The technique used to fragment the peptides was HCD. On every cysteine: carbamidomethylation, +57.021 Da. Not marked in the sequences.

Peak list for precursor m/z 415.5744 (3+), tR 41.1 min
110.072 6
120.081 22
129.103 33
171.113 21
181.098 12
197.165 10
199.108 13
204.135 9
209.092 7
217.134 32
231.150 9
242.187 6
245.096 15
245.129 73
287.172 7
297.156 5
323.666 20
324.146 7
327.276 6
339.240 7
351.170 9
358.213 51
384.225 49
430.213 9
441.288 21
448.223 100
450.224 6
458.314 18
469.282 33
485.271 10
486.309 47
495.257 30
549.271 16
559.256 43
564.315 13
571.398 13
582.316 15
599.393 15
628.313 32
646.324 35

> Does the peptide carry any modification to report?
Yes. Modification entry: oxidation on M9.

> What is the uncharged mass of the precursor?
1243.701 Da, which is the difference m/z − 1.00728 multiplied by 3.

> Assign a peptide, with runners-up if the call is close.
KLPFLPTPM[Oxidation]GK
Probability correct: 99%

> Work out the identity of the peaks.
204.135 y2 | 351.170 y3 | 448.223 y4 | 549.271 y5 | 646.324 y6 | 323.666 y6 2+ | 242.187 b2 | 339.240 b3 | 486.309 b4 | 599.393 b5 | 129.103 y1-H2O | 287.172 y3-CH4SO | 384.225 y4-CH4SO | 430.213 y4-H2O | 485.271 y5-CH4SO | 628.313 y6-H2O | 469.282 b4-NH3 | 458.314 a4 | 571.398 a5 | 358.213 int(LPF) | 120.081 immonium F

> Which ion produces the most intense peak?
The signal at m/z 448.223 is annotated y4: the last 4 residues (PMGK), charge 1+.

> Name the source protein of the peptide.
2-hydroxyacyl-CoA lyase 1 (HACL1, Q9UJ83), residues 241 to 251.